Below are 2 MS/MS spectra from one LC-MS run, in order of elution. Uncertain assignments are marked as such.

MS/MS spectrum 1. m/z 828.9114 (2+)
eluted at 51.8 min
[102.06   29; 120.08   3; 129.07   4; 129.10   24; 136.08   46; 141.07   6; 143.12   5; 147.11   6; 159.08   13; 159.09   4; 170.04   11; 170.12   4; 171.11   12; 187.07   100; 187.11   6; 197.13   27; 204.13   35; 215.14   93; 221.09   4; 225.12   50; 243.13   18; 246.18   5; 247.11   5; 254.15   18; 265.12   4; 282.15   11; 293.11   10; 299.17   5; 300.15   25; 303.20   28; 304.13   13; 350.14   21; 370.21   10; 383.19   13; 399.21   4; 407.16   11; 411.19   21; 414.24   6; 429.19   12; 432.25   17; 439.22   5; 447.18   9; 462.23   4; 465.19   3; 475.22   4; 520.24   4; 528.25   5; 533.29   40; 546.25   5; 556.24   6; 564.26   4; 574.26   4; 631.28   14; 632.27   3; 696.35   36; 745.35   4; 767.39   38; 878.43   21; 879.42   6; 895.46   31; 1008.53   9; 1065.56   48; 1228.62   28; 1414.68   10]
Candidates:
* ELGEYGLQAYTE[Carbamidomethyl]VK (tentative, 50%)
* ELGEYGLQAYTEVK[Carbamidomethyl] (doubtful, 20%)
Positional isomers that this scan does not fully resolve.
Neutral mass: 1655.808 Da
Fragment matches for the leading candidate:
m/z 187.07: internal GE
m/z 215.14: a2
m/z 225.12: b2-H2O
m/z 1065.56: y9
m/z 136.08: immonium Y
m/z 533.29: y4
m/z 767.39: y6
m/z 696.35: y5
m/z 895.46: y7
m/z 102.06: a1
m/z 1228.62: y10
m/z 300.15: b3
m/z 129.10: y1-H2O
m/z 350.14: internal GEY
m/z 878.43: y7-NH3
m/z 411.19: b4-H2O
m/z 243.13: b2
m/z 432.25: y3
m/z 631.28: b6-H2O
m/z 159.08: internal GE-CO
m/z 171.11: internal LG
m/z 429.19: b4
m/z 282.15: b3-H2O
m/z 407.16: internal GEYG
m/z 293.11: internal EY
m/z 1414.68: y12
m/z 370.21: internal GLQA
m/z 1008.53: y8
m/z 414.24: y3-H2O
m/z 147.11: y1
m/z 299.17: internal GLQ
m/z 143.12: internal LG-CO
m/z 247.11: internal YT-H2O
m/z 246.18: y2
m/z 439.22: y7-H2O++
m/z 574.26: b5-H2O
m/z 462.23: internal YGLQ
m/z 221.09: internal YG
m/z 265.12: internal YT

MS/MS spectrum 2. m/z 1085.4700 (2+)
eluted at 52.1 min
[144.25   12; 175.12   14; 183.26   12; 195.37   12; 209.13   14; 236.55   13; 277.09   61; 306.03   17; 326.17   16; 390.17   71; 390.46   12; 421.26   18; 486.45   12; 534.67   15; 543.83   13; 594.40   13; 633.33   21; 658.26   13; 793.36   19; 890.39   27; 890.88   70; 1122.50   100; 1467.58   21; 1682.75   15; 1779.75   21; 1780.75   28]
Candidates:
* M[Oxidation]ELPGGTGC[Carbamidomethyl]QPTMC[Carbamidomethyl]PDVFR selected as M+1 (fairly confident, 85%)
Chemical formula: C89H141N25O30S4; Neutral mass: 2168.925 Da (M+1 peak); Residues whose order the peaks leave open: M1-E2, P4-Q10, P11-M13, P15-D16, V17-F18
Fragment matches:
m/z 1122.50: y9
m/z 390.17: b3
m/z 277.09: b2
m/z 1780.75: y16 isotope
m/z 890.39: y16++
m/z 1779.75: y16
m/z 633.33: y5
m/z 793.36: y6
m/z 421.26: y3
m/z 326.17: b3-CH4SO
m/z 175.12: y1

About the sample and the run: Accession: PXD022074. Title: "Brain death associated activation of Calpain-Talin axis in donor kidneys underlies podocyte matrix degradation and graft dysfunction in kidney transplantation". Origin (species): Homo sapiens. Experimental condition: run type: fraction series; material: kidney cortex biopsy, pooled; fraction: gel slice 13. The protein sample was treated with trypsin for digestion. The peptides were measured on Q Exactive HF.